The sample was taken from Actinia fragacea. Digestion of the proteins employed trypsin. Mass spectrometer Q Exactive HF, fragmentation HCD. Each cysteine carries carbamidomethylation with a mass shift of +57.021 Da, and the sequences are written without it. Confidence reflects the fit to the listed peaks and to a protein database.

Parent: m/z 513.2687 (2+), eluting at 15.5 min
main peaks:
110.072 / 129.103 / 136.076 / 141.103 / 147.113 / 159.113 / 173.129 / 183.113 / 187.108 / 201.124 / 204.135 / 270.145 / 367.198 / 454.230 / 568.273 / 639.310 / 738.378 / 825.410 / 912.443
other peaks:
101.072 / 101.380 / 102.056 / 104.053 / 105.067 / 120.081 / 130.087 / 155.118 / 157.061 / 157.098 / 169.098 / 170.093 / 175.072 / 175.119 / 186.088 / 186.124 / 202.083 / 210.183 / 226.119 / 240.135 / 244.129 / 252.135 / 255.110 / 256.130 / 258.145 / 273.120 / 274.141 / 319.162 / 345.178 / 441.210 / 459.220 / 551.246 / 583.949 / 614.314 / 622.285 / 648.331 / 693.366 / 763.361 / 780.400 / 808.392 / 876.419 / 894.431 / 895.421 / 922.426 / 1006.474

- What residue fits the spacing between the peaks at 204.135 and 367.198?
  The step is 163.063; tyrosine (Y) has residue mass 163.063 and matches it.

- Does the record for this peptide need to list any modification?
  No, nothing to report.

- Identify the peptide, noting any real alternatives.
  ISSVANSYGK (0.99)

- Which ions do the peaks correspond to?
  129.103,y1-H2O
130.087,y1-NH3
136.076,immonium Y
147.113,y1
157.061,int. SS-H2O
173.129,a2
175.072,int. SS
183.113,b2-H2O
186.088,int. AN
186.124,y2-H2O
187.108,y2-NH3
201.124,b2
202.083,int. NS
204.135,y2
240.135,int. SVA-H2O
255.110,int. ANS-H2O
256.130,int. SSV-H2O
258.145,int. SVA
270.145,b3-H2O
273.120,int. ANS
274.141,int. SSV
345.178,int. SSVA
367.198,y3
454.230,y4
551.246,y5-NH3
568.273,y5
622.285,y6-NH3
639.310,y6
738.378,y7
808.392,y8-NH3
825.410,y8
894.431,y9-H2O
895.421,y9-NH3
912.443,y9

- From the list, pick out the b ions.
  b2.

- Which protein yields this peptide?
  Oligomycin sensitivity conferral protein (LOC116305289, A0A6P8IVB4, Actinia tenebrosa), residues 128 to 137.

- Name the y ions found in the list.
  y1, y2, y3, y4, y5, y6, y7, y8 and y9.